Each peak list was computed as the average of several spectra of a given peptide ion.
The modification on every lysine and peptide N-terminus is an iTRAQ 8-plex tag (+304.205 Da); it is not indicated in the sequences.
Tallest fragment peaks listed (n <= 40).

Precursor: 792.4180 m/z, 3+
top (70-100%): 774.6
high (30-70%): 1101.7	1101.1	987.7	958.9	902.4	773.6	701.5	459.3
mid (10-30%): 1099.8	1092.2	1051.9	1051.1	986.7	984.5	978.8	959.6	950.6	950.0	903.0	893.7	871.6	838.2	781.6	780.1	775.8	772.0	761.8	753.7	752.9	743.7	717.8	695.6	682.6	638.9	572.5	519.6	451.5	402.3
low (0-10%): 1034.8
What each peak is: b18++ (1101.1), b15++ (958.9), y4 (459.3), b16++ (987.7), b14++ (902.4), y6 (701.5), y9 (986.7), y5 (572.5), b17++ (1051.9), b14-H2O++ (893.7), b13++ (838.2), y8 (871.6), y3 (402.3), b10++ (695.6), b12++ (781.6), b2 (519.6), b9++ (638.9), y10 (1099.8), b3 (682.6), b11++ (752.9), b18-H2O++ (1092.2), y13++ (717.8), b16-H2O++ (978.8)
Assignment: TIYTGTN[Deamidated]GYLDGLEIGQVR, high
PTMs: deamidation on N7
Calculated mass: 2374.2323 Da
Matched intensity: 58%
Protein's organism: Arabidopsis thaliana
Order taken from the database: T1-I2, T4-T6, N7-Y9

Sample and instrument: In terms of species, the sample is from Arabidopsis thaliana. Peptide fragmentation: CID. MS2 resolution: low (0.5 m/z tolerance).